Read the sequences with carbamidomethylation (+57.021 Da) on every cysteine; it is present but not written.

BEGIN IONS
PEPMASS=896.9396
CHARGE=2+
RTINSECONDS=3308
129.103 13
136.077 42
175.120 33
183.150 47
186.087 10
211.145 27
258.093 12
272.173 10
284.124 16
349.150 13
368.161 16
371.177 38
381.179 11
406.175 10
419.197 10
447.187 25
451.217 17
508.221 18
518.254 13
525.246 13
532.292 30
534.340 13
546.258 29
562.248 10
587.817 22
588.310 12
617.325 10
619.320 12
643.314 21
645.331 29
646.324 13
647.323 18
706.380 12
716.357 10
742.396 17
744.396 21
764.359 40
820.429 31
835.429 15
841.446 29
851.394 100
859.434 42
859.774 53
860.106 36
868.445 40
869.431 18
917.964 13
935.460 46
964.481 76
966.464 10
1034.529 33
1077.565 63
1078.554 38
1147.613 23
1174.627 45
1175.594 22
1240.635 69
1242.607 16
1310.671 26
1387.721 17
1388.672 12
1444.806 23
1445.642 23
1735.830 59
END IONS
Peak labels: 175.120: y1 | 764.359: y6 | 851.394: y7 | 964.481: y8 | 1077.565: y9 | 1240.635: y10 | 349.150: b3 | 406.175: b4 | 368.161: internal GFY | 136.077: immonium Y
Plausible peptides:
1. YGQGFYLISPSEFER 99%
Chemical formula: C84H117N19O25
Mass error: +9.9 ppm
Backbone bonds with an ion: 8 of 14
From protein: LLGL scribble cell polarity complex component 2 (LLGL2, Q6P1M3)
Location: 906-920
Precursor neutral mass: 1791.865 Da

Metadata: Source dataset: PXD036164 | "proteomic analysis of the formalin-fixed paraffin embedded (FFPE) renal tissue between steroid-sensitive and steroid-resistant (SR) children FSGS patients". This sample is of Homo sapiens origin. The proteins had been digested by trypsin. Fragment spectra were generated by HCD and measured on Q Exactive HF.